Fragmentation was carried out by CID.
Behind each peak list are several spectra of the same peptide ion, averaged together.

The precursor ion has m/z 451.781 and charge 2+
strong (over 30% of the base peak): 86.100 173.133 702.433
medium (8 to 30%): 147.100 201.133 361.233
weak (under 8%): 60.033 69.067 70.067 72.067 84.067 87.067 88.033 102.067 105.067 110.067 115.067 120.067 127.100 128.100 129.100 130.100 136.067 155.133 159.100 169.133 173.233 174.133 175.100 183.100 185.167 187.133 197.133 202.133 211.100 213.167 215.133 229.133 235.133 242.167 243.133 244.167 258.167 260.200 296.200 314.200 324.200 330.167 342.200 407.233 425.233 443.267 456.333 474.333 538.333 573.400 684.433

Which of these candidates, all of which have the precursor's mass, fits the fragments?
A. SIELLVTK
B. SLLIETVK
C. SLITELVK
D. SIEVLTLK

The answer is SIEVLTLK, option D. How many b and y ions does each candidate match? 4 for A, 2 for B, 2 for C and 6 for D.

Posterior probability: 99%
Fragment assignments: 173.133 (a2); 702.433 (y6); 361.233 (y3); 174.133 (a2 isotope); 573.400 (y5); 260.200 (y2); 129.100 (y1-H2O); 474.333 (y4); 684.433 (y6-H2O); 443.267 (parent-NH3 2+); 342.200 (internal IEV); 330.167 (b3); 456.333 (y4-H2O); 243.133 (internal IE)